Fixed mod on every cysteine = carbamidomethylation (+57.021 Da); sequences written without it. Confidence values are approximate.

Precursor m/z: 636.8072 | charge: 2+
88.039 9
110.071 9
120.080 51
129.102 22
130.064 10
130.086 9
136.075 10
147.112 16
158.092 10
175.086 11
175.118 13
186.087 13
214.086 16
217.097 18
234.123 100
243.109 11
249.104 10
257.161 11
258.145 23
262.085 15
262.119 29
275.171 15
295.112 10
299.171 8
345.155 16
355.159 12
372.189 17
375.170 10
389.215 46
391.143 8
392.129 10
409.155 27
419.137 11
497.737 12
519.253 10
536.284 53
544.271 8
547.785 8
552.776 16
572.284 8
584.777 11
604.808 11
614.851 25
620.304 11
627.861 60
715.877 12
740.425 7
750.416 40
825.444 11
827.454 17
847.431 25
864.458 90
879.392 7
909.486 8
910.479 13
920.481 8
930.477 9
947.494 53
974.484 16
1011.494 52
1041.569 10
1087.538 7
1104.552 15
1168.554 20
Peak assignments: 120.080 (immonium F), 129.102 (y1-H2O), 130.086 (y1-NH3), 147.112 (y1), 234.123 (a2), 243.109 (int(NQ)), 257.161 (y2-H2O), 258.145 (y2-NH3), 262.085 (int(M[+15.9949]N)), 262.119 (b2), 275.171 (y2), 295.112 (int(FM[+15.9949])), 345.155 (b3-CH4SO), 372.189 (y3-NH3), 375.170 (int(M[+15.9949]NL)), 389.215 (y3), 391.143 (b3-H2O), 392.129 (b3-NH3), 409.155 (b3), 497.737 (y8-NH3(2+)), 519.253 (y4-NH3), 536.284 (y4), 572.284 (b5-CH4SO), 604.808 (p-CH4SO(2+)), 620.304 (y5-NH3), 750.416 (y6), 847.431 (y7-NH3), 864.458 (y7), 947.494 (y8-CH4SO), 1011.494 (y8)
Call: NFM[+15.9949]NLTFNQK
Confidence: almost certain
Chemical formula: C56H85N15O17S
Calculated monoisotopic mass: 1271.5969 Da
Precursor mass error: +2.3 ppm
Explained intensity: 64%
Cleavages seen: 7 of 9
Species: Toxoplasma gondii

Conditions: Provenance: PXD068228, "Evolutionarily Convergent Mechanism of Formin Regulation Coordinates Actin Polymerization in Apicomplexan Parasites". organism=Toxoplasma gondii ME49. Sample details: strain: ME49; extract: in-gel tryptic digest. Proteins were digested with trypsin. Source instrument: Orbitrap Eclipse.